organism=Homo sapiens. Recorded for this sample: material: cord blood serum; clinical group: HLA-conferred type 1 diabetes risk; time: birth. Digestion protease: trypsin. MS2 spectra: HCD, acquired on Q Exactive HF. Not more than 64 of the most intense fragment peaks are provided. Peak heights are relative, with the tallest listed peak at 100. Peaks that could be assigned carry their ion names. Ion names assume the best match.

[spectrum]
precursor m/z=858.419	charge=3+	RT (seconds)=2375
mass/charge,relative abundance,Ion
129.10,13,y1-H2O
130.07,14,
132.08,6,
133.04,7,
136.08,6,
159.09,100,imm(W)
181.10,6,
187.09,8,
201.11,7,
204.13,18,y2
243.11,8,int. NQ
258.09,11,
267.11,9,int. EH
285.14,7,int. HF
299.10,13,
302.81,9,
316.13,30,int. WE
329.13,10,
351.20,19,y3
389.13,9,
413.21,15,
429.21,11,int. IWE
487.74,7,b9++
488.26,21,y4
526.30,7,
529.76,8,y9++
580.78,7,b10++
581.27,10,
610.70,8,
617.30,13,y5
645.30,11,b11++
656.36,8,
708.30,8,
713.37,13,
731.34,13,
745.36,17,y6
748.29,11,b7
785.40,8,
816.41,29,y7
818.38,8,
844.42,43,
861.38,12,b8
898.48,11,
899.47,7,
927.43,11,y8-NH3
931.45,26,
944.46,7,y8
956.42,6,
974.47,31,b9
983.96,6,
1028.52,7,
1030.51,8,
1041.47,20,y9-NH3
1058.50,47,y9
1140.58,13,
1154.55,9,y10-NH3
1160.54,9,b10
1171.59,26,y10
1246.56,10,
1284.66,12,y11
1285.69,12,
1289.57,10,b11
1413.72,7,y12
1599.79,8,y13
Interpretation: (+43.01)-SMGGKEDLIWELLNQAQEHFGK 65%
Observed mass: 2572.235 Da